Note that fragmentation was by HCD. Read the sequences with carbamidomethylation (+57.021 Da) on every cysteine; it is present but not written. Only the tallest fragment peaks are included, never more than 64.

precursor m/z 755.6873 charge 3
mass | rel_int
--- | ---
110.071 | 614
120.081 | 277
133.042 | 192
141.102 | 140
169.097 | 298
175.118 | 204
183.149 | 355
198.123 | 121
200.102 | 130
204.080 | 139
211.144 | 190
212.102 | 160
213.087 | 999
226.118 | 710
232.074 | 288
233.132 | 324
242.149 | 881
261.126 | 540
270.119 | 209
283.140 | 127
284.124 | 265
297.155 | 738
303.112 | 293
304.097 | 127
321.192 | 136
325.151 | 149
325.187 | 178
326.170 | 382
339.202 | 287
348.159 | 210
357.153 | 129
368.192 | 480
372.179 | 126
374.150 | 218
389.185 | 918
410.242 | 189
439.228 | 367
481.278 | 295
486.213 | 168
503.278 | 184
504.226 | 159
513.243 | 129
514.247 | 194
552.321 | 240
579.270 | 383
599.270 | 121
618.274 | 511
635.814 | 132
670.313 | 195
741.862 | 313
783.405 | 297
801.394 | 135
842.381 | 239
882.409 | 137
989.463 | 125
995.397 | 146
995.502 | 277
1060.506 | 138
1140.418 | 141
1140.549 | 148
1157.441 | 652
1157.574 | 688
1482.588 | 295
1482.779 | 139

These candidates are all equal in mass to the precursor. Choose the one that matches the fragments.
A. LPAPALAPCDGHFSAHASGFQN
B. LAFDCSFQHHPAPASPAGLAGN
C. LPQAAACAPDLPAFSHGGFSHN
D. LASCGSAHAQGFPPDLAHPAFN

C, LPQAAACAPDLPAFSHGGFSHN. Per candidate, the matched b and y ions number 1 for A, 1 for B, 11 for C and 0 for D.

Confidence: 99%
What each peak is: 110.07 -> immonium H, 120.08 -> immonium F, 133.04 -> immonium C(cam), 183.15 -> a2, 211.14 -> b2, 270.12 -> y2, 284.12 -> int. APD, 297.16 -> int. PQA, 303.11 -> int. AAC, 321.19 -> b3-H2O, 326.17 -> int. PDL, 339.20 -> b3, 357.15 -> y3, 368.19 -> int. PQAA, 374.15 -> int. AAAC, 410.24 -> b4, 439.23 -> int. PQAAA, 481.28 -> b5, 486.21 -> y4-H2O, 504.23 -> y4, 552.32 -> b6, 579.27 -> y11++, 618.27 -> y6, 635.81 -> y12++, 989.46 -> b20-H2O++